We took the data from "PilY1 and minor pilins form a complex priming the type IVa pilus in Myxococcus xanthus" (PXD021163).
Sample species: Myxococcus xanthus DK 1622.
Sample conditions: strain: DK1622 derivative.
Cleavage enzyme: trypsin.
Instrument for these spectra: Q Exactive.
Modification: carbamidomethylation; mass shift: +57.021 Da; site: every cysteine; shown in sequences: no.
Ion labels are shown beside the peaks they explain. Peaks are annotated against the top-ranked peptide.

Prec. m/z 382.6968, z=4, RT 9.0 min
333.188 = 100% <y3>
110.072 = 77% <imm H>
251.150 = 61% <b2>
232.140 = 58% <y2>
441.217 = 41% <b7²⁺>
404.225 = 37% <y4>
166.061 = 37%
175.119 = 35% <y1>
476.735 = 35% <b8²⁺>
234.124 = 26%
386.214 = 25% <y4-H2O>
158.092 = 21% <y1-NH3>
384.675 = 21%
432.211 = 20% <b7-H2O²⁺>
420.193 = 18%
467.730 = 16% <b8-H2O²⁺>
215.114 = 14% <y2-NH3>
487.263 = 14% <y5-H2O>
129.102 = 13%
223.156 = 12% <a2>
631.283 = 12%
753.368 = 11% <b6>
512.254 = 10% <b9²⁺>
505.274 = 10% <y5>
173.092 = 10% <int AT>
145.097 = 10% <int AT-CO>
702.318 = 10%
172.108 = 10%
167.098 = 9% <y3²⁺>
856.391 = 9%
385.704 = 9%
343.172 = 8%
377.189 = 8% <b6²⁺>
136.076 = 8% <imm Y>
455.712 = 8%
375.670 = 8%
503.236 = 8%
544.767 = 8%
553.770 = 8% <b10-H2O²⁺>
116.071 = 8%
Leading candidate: IHTTYHQAATATGR 99%
Chemical formula: C65H102N22O21
Calculated mass: 1526.7590 Da
Precursor mass error: -0.6 ppm
Explained intensity: 75%
Bonds covered: 9 of 13
Source protein: DNA polymerase I (polA, Q1D7R1)
Protein's organism: Myxococcus xanthus
Measured neutral mass: 1526.758 Da
Order taken from the database: I1-H2, T3-H6